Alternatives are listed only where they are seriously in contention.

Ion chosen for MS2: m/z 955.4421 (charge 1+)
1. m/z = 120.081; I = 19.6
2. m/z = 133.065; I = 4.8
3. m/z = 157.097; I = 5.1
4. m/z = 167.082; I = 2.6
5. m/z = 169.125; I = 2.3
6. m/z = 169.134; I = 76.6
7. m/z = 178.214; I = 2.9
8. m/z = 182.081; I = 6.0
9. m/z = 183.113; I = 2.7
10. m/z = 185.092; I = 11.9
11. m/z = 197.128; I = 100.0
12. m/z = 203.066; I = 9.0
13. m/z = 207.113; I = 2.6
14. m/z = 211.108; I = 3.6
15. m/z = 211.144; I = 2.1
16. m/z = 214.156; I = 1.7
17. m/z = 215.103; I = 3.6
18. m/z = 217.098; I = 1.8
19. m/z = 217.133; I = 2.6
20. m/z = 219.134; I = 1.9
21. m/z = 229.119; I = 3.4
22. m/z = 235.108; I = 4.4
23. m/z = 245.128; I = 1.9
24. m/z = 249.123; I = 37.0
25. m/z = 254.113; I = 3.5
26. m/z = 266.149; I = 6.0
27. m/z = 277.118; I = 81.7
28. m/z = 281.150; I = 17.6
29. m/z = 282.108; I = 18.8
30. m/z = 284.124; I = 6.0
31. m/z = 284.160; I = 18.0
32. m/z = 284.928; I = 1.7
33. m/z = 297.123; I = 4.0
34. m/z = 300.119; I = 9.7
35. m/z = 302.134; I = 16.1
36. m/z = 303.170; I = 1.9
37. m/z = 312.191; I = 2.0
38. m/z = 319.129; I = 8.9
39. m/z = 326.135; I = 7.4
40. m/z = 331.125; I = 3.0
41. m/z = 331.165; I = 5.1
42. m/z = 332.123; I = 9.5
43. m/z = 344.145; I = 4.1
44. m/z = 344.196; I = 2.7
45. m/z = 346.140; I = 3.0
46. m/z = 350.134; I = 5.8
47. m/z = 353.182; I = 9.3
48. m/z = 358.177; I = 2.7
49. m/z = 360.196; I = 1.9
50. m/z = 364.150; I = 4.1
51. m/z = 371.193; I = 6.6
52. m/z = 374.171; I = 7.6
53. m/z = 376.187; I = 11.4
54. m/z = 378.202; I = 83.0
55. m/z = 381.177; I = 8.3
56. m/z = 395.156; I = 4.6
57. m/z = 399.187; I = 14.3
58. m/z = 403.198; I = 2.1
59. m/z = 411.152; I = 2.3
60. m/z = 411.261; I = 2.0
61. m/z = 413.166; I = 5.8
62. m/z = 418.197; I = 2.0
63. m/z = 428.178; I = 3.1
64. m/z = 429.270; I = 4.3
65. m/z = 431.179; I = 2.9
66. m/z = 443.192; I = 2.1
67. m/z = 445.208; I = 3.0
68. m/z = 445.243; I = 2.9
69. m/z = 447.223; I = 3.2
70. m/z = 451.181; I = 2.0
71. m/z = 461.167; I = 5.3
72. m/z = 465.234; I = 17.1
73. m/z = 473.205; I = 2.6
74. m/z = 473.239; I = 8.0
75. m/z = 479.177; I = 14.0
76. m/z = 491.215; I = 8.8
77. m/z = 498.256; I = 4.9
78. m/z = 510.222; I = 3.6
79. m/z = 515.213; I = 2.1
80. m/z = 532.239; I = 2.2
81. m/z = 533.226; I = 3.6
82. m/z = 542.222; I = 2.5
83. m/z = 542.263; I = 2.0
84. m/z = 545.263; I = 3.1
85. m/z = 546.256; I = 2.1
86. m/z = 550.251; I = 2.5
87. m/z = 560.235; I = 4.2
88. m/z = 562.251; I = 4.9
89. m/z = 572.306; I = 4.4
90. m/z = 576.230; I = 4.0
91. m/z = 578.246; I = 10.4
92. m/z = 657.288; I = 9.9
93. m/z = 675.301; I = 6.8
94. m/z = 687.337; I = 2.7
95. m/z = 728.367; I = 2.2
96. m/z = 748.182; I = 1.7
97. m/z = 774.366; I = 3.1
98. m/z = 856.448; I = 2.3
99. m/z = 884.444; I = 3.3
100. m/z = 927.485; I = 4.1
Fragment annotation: 182.081 [y1] | 281.150 [y2] | 378.202 [y3] | 465.234 [y4] | 277.118 [b2] | 376.187 [b3] | 491.215 [b4] | 578.246 [b5] | 675.301 [b6] | 774.366 [b7] | 447.223 [y4-H2O] | 562.251 [y5-H2O] | 473.205 [b4-H2O] | 560.235 [b5-H2O] | 657.288 [b6-H2O] | 249.123 [a2] | 550.251 [a5] | 266.149 [internal SPV-H2O] | 282.108 [internal DSP-H2O] | 284.124 [internal VDS-H2O] | 284.160 [internal SPV] | 300.119 [internal DSP] | 302.134 [internal VDS] | 326.135 [internal EVD-H2O] | 344.145 [internal EVD] | 399.187 [internal VDSP] | 431.179 [internal EVDS] | 120.081 [immonium F]
Top hit: FEVDSPVY (near certain, 99%)
Modifications: none; Molecular formula: C45H62N8O15; Calculated mass: 954.4335 Da; Precursor mass error: +1.4 ppm; Intensity explained: 49%; Bonds covered: 6 of 7; Protein: Apolipoprotein B-100 (APOB, P04114); Order not shown by the fragments: F1-E2

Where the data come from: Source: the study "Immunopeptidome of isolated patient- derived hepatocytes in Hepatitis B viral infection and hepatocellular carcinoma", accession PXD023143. The sample material stems from Homo sapiens. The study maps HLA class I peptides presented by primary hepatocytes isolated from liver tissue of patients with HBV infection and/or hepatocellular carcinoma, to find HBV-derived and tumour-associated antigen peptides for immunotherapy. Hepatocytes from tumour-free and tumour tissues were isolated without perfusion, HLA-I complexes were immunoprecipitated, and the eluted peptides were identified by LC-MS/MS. These peptides were analyzed without prior protease digestion. MS/MS on Orbitrap Fusion Lumos, fragmentation by HCD.